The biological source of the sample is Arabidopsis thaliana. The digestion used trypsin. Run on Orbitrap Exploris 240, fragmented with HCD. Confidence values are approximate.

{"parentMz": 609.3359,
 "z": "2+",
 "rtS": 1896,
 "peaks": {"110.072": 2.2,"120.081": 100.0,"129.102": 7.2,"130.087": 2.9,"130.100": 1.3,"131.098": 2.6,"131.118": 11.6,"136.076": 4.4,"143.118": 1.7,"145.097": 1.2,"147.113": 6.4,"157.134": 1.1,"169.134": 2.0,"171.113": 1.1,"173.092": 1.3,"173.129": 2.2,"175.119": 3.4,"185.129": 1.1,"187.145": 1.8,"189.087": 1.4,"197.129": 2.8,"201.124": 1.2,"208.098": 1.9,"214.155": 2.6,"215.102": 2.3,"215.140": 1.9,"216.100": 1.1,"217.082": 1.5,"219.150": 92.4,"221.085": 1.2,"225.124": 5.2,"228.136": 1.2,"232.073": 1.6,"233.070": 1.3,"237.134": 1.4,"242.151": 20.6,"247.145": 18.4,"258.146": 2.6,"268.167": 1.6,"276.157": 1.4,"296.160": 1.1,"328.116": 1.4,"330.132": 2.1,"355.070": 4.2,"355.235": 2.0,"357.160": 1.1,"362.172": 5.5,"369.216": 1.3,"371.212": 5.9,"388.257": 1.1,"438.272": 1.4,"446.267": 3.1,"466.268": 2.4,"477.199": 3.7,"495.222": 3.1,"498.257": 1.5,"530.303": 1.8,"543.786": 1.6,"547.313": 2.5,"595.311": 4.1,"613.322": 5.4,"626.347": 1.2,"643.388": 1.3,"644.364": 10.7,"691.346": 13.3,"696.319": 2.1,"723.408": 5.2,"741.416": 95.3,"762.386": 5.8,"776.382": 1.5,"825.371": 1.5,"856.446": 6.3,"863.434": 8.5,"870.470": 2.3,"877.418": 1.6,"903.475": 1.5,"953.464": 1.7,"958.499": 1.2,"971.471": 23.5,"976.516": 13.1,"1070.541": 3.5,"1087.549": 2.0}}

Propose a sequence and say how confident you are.
LQLTAPVC[Carbamidomethyl]TSK [firm, 99%]

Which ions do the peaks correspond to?
129.102 = y1-H2O | 130.087 = y1-NH3 | 147.113 = y1 | 214.155 = a2 | 225.124 = b2-NH3 | 242.151 = b2 | 355.235 = b3 | 438.272 = b4-H2O | 495.222 = y4 | 543.786 = y10-H2O++ | 691.346 = y6 | 762.386 = y7 | 863.434 = y8 | 958.499 = y9-H2O | 976.516 = y9 | 1087.549 = y10-NH3